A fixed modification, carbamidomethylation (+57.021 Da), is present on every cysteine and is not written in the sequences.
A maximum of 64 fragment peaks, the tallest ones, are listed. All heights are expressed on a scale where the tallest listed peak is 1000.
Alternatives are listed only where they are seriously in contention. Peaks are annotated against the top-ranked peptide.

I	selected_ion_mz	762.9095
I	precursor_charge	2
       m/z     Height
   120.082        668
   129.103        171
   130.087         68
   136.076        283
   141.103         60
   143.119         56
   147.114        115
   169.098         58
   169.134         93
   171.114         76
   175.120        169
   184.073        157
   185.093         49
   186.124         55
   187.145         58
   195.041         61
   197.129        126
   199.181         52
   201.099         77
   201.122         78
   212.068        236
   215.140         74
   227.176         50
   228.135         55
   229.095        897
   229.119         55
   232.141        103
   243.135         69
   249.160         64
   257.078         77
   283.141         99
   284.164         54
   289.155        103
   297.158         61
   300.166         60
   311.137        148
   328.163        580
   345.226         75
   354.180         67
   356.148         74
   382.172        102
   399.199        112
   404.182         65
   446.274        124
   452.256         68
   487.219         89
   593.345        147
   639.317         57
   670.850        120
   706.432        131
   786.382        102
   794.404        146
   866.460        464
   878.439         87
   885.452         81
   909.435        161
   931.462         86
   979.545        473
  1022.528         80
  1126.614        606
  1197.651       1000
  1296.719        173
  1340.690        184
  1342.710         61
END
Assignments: 175.120 -> y1, 232.141 -> y2, 345.226 -> y3, 446.274 -> y4, 593.345 -> y5, 706.432 -> y6, 866.460 -> y7, 979.545 -> y8, 1126.614 -> y9, 1197.651 -> y10, 1296.719 -> y11, 229.095 -> b2, 328.163 -> b3, 399.199 -> b4, 212.068 -> b2-NH3, 311.137 -> b3-NH3, 382.172 -> b4-NH3, 201.099 -> a2, 300.166 -> a3, 143.119 -> internal VA-CO, 171.114 -> internal VA, 187.145 -> internal TL-CO, 197.129 -> internal TL-H2O, 215.140 -> internal TL, 120.082 -> imm. F
Assignment: NNVAFLCLFTLGR [99%]
Monoisotopic mass: 1523.7919 Da; Precursor mass error: +8.2 ppm; Share of listed intensity explained: 66%; Backbone bonds with an ion: 11 of 12; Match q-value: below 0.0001; Observed mass: 1523.804 Da

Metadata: The sample analysed here came from Arabidopsis thaliana. Experimental condition: strain: Col-0; genotype: wild type; material: seedlings (cotyledons); treatment: none (no lincomycin); time: 6 days after sowing; extract: soluble protein fraction. Peptides were produced with trypsin as the protease. The experiment used Q Exactive as its mass spectrometer.